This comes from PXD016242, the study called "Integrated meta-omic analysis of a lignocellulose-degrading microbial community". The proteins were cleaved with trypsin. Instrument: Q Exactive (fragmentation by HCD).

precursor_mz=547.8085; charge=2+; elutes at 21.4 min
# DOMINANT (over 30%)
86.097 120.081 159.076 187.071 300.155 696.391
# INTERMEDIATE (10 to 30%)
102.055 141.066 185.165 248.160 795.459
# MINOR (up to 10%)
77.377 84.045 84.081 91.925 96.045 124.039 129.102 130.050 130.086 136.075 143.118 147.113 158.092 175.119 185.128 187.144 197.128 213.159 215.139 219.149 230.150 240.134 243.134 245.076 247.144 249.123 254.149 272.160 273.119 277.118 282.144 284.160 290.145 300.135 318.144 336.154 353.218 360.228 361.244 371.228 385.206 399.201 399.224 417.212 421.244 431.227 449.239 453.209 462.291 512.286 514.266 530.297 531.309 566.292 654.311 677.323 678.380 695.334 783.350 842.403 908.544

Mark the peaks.
y1 (147.113), y2 (248.160), y3 (361.244), y4 (462.291), y6 (696.391), y7 (795.459), y8 (908.544), b2 (187.071), b3 (300.155), b4 (399.224), y1-H2O (129.102), y1-NH3 (130.086), y2-H2O (230.150), y5-H2O (531.309), y6-H2O (678.380), b3-H2O (282.144), a2 (159.076), a3 (272.160), a4 (371.228), internal-LV-CO (185.165), internal-TI-CO (187.144), internal-TI-H2O (197.128), internal-LV (213.159), internal-TI (215.139), internal-VF-CO (219.149), internal-EL (243.134), internal-VF (247.144), internal-FST-H2O (318.144), internal-FST (336.154), internal-LVF (360.228), internal-FSTI (449.239), imm. E-H2O (84.045), imm. K-NH3 (84.081), imm. L/I (86.097), imm. E (102.055), imm. F (120.081)

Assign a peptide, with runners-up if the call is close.
#1 GELVFSTITK (99%)
Probably mixed in: EKGLEDEFELYDR/3 at m/z 548.26, with y1 (175.119), y2 (290.145), y3 (453.209), y4 (566.292), y5 (695.334), y6 (842.403)